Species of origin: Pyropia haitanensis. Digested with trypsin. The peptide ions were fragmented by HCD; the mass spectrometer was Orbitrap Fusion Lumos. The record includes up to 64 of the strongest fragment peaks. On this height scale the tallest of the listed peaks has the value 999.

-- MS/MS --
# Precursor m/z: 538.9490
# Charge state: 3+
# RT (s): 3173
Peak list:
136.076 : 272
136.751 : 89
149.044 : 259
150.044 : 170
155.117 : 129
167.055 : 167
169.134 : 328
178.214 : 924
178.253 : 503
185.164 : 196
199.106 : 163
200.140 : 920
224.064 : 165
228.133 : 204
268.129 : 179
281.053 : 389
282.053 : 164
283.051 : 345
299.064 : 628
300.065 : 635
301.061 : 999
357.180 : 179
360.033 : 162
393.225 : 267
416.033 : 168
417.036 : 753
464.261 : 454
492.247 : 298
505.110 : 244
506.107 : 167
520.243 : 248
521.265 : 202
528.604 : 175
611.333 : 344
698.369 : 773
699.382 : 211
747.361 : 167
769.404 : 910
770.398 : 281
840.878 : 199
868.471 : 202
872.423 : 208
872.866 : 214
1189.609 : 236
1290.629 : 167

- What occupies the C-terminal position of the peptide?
  Arginine, written R.

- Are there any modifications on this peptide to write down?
  Negative.

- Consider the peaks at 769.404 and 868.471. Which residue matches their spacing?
  Between the peaks lies a gap of 99.067, matching valine (V), for which the residue mass is 99.068.

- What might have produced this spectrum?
  NLPTSAYVASFAFAR 99%

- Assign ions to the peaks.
  136.076	Y immonium
200.140	a2+
228.133	b2+
357.180	PTSA internal
393.225	y3+
464.261	y4+
520.243	PTSAY internal
611.333	y5+
698.369	y6+
747.361	b7+
769.404	y7+
868.471	y8+
1189.609	y11+
1290.629	y12+